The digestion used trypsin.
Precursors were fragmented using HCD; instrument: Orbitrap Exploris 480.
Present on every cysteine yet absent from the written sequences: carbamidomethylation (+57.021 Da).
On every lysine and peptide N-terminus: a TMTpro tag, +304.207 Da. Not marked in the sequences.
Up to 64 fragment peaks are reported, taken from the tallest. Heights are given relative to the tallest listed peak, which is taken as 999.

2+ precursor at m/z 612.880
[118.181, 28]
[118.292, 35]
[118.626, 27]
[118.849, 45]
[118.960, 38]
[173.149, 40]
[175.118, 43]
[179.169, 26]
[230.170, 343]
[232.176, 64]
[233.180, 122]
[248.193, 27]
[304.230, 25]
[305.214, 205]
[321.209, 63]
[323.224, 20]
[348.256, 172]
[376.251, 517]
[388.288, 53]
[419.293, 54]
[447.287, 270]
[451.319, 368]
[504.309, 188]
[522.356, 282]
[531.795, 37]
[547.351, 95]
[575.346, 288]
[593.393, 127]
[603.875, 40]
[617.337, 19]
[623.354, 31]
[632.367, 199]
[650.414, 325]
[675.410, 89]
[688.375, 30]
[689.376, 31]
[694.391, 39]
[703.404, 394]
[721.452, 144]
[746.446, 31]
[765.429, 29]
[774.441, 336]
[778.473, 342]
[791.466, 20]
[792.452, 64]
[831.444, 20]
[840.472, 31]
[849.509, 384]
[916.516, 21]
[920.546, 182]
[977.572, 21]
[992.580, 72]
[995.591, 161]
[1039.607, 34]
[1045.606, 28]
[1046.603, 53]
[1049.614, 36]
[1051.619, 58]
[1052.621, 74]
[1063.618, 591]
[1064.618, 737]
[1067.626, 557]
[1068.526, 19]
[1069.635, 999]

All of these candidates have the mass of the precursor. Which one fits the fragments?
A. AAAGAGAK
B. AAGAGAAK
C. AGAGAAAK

B: AAGAGAAK. Tally of matched b and y ions: 10 for A, 14 for B and 10 for C.

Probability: 99%
Labelled peaks:
y1	451.319
y2	522.356
y3	593.393
y4	650.414
y5	721.452
y6	778.473
y7	849.509
b1	376.251
b2	447.287
b3	504.309
b4	575.346
b5	632.367
b6	703.404
b7	774.441
a1	348.256
a2	419.293
a4	547.351
a6	675.410
a7	746.446
prec-H2O++	603.875
cleaved tag	305.214